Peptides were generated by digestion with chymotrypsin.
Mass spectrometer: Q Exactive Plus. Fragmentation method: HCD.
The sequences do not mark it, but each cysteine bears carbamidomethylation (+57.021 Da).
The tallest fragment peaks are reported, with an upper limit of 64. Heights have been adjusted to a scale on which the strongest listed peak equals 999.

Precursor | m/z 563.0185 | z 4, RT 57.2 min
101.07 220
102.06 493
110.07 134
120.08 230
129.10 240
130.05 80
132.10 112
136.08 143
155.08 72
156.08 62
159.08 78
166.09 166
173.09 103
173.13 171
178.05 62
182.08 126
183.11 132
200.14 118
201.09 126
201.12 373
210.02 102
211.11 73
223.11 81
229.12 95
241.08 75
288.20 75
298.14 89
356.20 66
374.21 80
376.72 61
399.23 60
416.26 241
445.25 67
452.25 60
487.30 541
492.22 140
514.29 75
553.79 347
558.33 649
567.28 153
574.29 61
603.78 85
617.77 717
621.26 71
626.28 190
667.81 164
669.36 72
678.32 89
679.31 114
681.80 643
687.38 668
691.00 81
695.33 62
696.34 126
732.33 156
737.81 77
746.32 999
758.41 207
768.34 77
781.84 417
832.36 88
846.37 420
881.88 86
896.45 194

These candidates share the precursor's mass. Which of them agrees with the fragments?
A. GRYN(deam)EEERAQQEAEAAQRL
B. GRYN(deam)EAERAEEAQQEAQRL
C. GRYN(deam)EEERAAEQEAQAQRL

The answer is A.

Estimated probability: 0.95
Matched peaks: imm Q 101.07; imm E 102.06; y1 132.10; imm Y 136.08; int(EA-CO) 173.09; int(EA) 201.09; y2 288.20; y3-NH3 399.23; y3 416.26; y4 487.30; b4 492.22; y5 558.33; b10++ 617.77; b5 621.26; y6-H2O 669.36; y17+++ 679.31; b11++ 681.80; y6 687.38; b12-NH3++ 737.81; b12++ 746.32; y7 758.41; b13++ 781.84; b14++ 846.37; b15++ 881.88